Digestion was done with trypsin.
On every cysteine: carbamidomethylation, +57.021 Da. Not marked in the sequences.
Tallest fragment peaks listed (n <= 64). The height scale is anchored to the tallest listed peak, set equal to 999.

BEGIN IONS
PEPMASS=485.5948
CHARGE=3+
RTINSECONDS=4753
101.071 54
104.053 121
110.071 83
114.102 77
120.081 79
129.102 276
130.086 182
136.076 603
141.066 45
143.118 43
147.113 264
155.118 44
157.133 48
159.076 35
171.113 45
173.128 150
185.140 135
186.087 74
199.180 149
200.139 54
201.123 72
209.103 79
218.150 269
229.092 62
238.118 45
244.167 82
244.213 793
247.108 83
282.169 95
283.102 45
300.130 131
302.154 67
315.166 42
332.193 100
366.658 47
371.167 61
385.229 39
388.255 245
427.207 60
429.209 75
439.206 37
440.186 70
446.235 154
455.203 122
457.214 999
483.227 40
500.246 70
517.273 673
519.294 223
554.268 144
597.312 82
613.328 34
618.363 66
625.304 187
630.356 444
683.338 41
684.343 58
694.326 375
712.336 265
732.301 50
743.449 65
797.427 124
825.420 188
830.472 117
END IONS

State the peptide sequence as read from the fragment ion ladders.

The uncharged mass of the precursor at m/z 485.5948 (3+) is 1453.763 Da.

Reading the y ions from the C-terminus, with water plus a proton (19.018) as the start:
y1 147.113: +128.095 = K
y2 218.150: +71.037 = A
y3 332.193: +114.043 = N
y4 446.235: +114.042 = N
y5 517.273: +71.038 = A
y6 630.356: +113.083 = L/I
y8 830.472: +200.116 = possibly L/I + S, or T + V
Gap between the last y ion and the whole peptide (MH+): 624.30 = unidentified residues

b ladder, starting at 1.007 for a proton, read from the N-terminus:
b 457.214: +456.207 = unidentified residues
b 554.268: +97.054 = P
b 625.304: +71.036 = A
b 712.336: +87.032 = S
b 825.420: +113.084 = L/I

Combined: [456.207]PASLLANNAK. These steps give only the mass of each gap. I and L are not distinguished.

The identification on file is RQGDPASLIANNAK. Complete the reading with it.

The gap of 456.207 is RQGD, calculated 456.208.
Its calculated mass is 1453.764 Da, and the precursor gives 1453.763.

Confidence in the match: 0.99
Matched peaks: b4+ 457.214; y5+ 517.273; y6+ 630.356; b7-H2O+ 694.326; y1-H2O+ 129.102; y2+ 218.150; b7+ 712.336; y1+ 147.113; b8+ 825.420; b6+ 625.304; y1-NH3+ 130.086; y4+ 446.235; b5+ 554.268; internal ANN 300.130; a8+ 797.427; y8+ 830.472; y3+ 332.193; a6+ 597.312; y4-NH3+ 429.209; internal QG 186.087; y2-NH3+ 201.123; y5-NH3+ 500.246; b4-NH3+ 440.186; internal NN 229.092; internal ANNA 371.167; a7+ 684.343; y2-H2O+ 200.139; imm Q 101.071; internal AS-H2O 141.066; y3-NH3+ 315.166; b4-H2O+ 439.206; internal AS 159.076; y6-NH3+ 613.328